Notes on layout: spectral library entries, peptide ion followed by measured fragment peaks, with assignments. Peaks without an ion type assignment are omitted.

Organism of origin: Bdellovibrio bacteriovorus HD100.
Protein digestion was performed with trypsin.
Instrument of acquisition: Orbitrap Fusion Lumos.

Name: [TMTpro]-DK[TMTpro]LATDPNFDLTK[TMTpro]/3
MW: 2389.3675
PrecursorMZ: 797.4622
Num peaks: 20
305.214 135 tag ion
420.240 111 b1+
426.773 34 b2++
451.319 250 y1+
474.197 70 DPNF internal
483.319 56 b3++
518.835 112 b4++
552.366 297 y2+
569.358 111 b5++
617.866 46 b6-H2O++
626.872 999 b6++
665.450 260 y3+
732.418 171 b8++
780.476 160 y4+
805.956 52 b9++
863.466 117 b10++
927.550 90 y5+
1041.583 42 y6+
1138.638 377 y7+
1252.740 177 b6+
Reliability: 99%

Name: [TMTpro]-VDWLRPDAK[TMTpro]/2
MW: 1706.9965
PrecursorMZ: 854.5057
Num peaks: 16
305.214 108 tag ion
404.283 192 b1+
451.320 306 y1+
519.308 266 b2+
522.357 396 y2+
593.828 271 b7++
595.352 758 y7++
705.392 107 b3+
734.434 239 y4+
845.490 140 precursor-H2O++
845.989 348 precursor-NH3++
957.536 118 b5-NH3+
974.576 303 b5+
1186.650 999 b7+
1189.705 316 y7+
1304.719 145 y8+
Reliability: 99%

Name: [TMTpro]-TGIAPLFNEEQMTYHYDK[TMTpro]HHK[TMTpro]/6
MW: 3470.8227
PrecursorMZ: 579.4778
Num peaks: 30
120.081 252 immonium F
183.149 359 PL-CO internal
211.144 213 PL internal
244.093 52 NE internal
262.118 73 FN internal
294.693 107 y2++
305.214 106 tag ion
358.212 66 PLF internal
363.223 38 y3++
373.136 36 NEE internal
391.159 48 FNE internal
406.262 123 b1+
445.272 52 b2-H2O+
451.320 251 y1+
463.283 917 b2+
472.254 69 PLFN internal
524.968 197 y7+++
548.373 302 a3+
576.367 999 b3+
588.379 214 y2+
613.004 174 y9+++
647.404 693 b4+
656.684 142 y10+++
718.418 151 y6++
786.950 92 y7++
823.413 76 y14+++
868.476 47 y8++
872.438 59 y15+++
872.769 135 y15+++ iso1
919.002 51 y9++
Reliability: 99%

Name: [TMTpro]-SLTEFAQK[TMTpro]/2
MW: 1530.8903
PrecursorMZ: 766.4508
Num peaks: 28
305.214 424 tag ion
364.252 55 a1+
392.246 509 b1+
451.320 999 y1+
477.335 118 a2+
487.319 65 b2-H2O+
505.330 350 b2+
561.370 58 y2-H2O+
562.350 200 y2-NH3+
578.381 60 a3+
579.378 573 y2+
588.368 37 b3-H2O+
606.377 452 b3+
650.415 754 y3+
707.429 160 a4+
717.412 108 b4-H2O+
735.420 950 b4+
757.447 217 precursor-H2O++
797.483 602 y4+
854.497 202 a5+
882.489 959 b5+
925.531 77 a6+
926.528 283 y5+
953.525 795 b6+
1027.572 392 y6+
1053.589 119 a7+
1081.584 598 b7+
1140.660 218 y7+
Reliability: 99%

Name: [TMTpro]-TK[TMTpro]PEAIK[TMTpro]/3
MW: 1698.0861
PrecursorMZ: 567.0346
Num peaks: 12
305.214 383 tag ion
406.262 362 b1+
419.786 315 b2++
451.320 999 y1+
532.835 266 b4++
564.404 185 y2+
647.417 333 y6++
838.572 115 b2+
843.522 52 y5-H2O+
861.536 763 y5+
1135.699 82 b5+
1248.792 61 b6+
Reliability: 95%